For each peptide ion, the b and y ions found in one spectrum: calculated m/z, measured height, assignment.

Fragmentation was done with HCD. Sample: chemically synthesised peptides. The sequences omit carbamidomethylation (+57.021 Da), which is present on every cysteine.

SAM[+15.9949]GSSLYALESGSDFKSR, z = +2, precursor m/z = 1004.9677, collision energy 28
175.119 [117] <y1>
262.151 [190] <y2>
306.112 [56] <b3>
390.246 [128] <y3>
450.165 [61] <b5>
537.314 [362] <y4>
650.281 [246] <b7>
736.873 [44] <y13++>
739.373 [112] <y6>
780.389 [64] <y14++>
796.395 [326] <y7>
813.345 [147] <b8>
823.905 [56] <y15++>
852.415 [287] <y16++>
883.427 [754] <y8>
925.933 [507] <y17++>
961.452 [69] <y18++>
997.466 [176] <b10>
1012.469 [822] <y9>
1125.553 [813] <y10>
1196.591 [999] <y11>
1359.654 [820] <y12>
1472.738 [193] <y13>
1559.770 [162] <y14>
1703.823 [69] <y16>

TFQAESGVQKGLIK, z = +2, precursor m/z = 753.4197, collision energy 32
147.113 [476] <y1>
249.123 [432] <b2>
260.197 [299] <y2>
377.182 [448] <b3>
430.302 [287] <y4>
448.219 [249] <b4>
529.814 [66] <y10++>
558.397 [245] <y5>
565.332 [119] <y11++>
577.262 [88] <b5>
629.362 [406] <y12++>
686.456 [201] <y6>
702.896 [135] <y13++>
785.524 [120] <y7>
842.546 [404] <y8>
929.578 [935] <y9>
948.442 [112] <b9>
1058.620 [667] <y10>
1129.658 [999] <y11>
1246.643 [119] <b12>
1257.716 [234] <y12>

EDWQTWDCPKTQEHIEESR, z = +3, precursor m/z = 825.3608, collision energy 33
175.119 [88] <y1>
245.077 [102] <b2>
262.151 [276] <y2>
385.693 [60] <y6++>
391.194 [111] <y3>
431.156 [97] <b3>
520.236 [188] <y4>
559.215 [50] <b4>
564.768 [48] <y9++>
628.815 [106] <y10++>
633.320 [223] <y5>
660.262 [50] <b5>
677.341 [518] <y11++>
757.357 [639] <y12++>
770.379 [241] <y6>
814.870 [503] <y13++>
899.422 [228] <y7>
907.910 [619] <y14++>
958.434 [999] <y15++>
1022.463 [162] <y16++>
1027.480 [164] <y8>
1106.966 [51] <b17++>
1115.503 [62] <y17++>
1128.528 [257] <y9>
1256.623 [56] <y10>
1353.676 [220] <y11>

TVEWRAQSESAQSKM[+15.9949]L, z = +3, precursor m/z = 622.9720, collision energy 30
132.102 [78] <y1>
201.123 [577] <b2>
279.137 [148] <y2>
311.665 [19] <y5++>
330.166 [79] <b3>
407.232 [68] <y3>
494.264 [177] <y4>
676.335 [41] <y12++>
693.360 [62] <y6>
743.383 [26] <b6>
769.375 [255] <y13++>
780.392 [114] <y7>
833.896 [999] <y14++>
871.442 [54] <b7>
883.431 [54] <y15++>
909.435 [30] <y8>
958.474 [27] <b8>
996.467 [48] <y9>
1087.517 [36] <b9>
1174.549 [63] <b10>
1245.586 [15] <b11>

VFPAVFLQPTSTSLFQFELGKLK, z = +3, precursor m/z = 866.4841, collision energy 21
147.113 [22] <y1>
247.144 [507] <b2>
344.197 [83] <b3>
415.234 [246] <b4>
445.313 [29] <y4>
514.302 [285] <b5>
661.371 [154] <b6>
774.455 [114] <b7>
848.469 [856] <y15++>
902.513 [94] <b8>
912.499 [481] <y16++>
969.041 [459] <y17++>
1042.575 [927] <y18++>
1092.109 [357] <y19++>
1127.628 [174] <y20++>
1176.154 [999] <y21++>

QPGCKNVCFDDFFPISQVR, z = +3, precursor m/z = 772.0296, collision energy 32
175.119 [91] <y1>
350.211 [150] <y6++>
489.278 [163] <y4>
602.362 [98] <y5>
699.415 [999] <y6>
846.483 [247] <y7>
944.408 [32] <b8>
993.552 [100] <y8>
1108.579 [79] <y9>
1223.605 [84] <y10>
1370.674 [34] <y11>

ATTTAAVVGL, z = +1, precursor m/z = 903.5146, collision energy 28
173.092 [31] <b2>
189.123 [20] <y2>
274.140 [41] <b3>
288.192 [116] <y3>
375.187 [71] <b4>
387.260 [41] <y4>
446.225 [355] <b5>
458.297 [49] <y5>
517.262 [999] <b6>
529.334 [11] <y6>
616.330 [937] <b7>
715.398 [178] <b8>
772.420 [61] <b9>

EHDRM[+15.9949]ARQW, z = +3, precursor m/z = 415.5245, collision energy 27
205.097 [44] <y1>
267.109 [116] <b2>
269.622 [19] <b4++>
382.136 [26] <b3>
432.219 [253] <y6++>
489.732 [999] <y7++>
520.738 [72] <b8++>
558.262 [239] <y8++>
707.329 [50] <y5>

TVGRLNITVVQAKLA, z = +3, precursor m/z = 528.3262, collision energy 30
201.123 [204] <b2>
203.139 [154] <y2>
315.203 [83] <y6++>
331.234 [144] <y3>
402.271 [153] <y4>
414.246 [27] <b4>
415.261 [45] <y8++>
428.256 [67] <b8++>
528.824 [132] <y10++>
530.330 [264] <y5>
629.398 [544] <y6>
641.373 [60] <b6>
691.928 [45] <y13++>
728.466 [217] <y7>
741.462 [106] <y14++>
754.457 [56] <b7>
829.514 [999] <y8>
855.505 [61] <b8>
942.598 [47] <y9>
954.573 [31] <b9>

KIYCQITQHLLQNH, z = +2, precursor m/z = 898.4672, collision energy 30
156.077 [940] <y1>
242.186 [94] <b2>
270.120 [872] <y2>
398.178 [515] <y3>
405.250 [200] <b3>
511.262 [680] <y4>
586.798 [278] <b9++>
616.331 [31] <y10++>
624.346 [398] <y5>
643.340 [354] <b10++>
693.339 [136] <b5>
696.346 [172] <y11++>
699.882 [223] <b11++>
761.405 [570] <y6>
763.911 [339] <b12++>
777.878 [999] <y12++>
806.423 [330] <b6>
820.932 [656] <b13++>
834.420 [234] <y13++>
889.464 [532] <y7>
907.471 [132] <b7>
990.512 [598] <y8>
1035.529 [276] <b8>
1103.596 [271] <y9>
1172.588 [339] <b9>
1231.654 [147] <y10>
1285.672 [382] <b10>
1391.685 [157] <y11>
1398.756 [240] <b11>
1526.815 [91] <b12>

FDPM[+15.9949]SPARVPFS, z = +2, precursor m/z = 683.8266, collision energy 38
106.050 [40] <y1>
253.118 [107] <y2>
263.103 [95] <b2>
350.171 [282] <y3>
387.219 [99] <y7++>
430.735 [10] <y8++>
449.239 [42] <y4>
507.191 [13] <b4>
552.779 [172] <y10++>
594.223 [14] <b5>
605.341 [64] <y5>
676.378 [91] <y6>
773.430 [959] <y7>
860.462 [999] <y8>
918.414 [36] <b8>
1007.498 [186] <y9>
1017.482 [17] <b9>
1104.551 [60] <y10>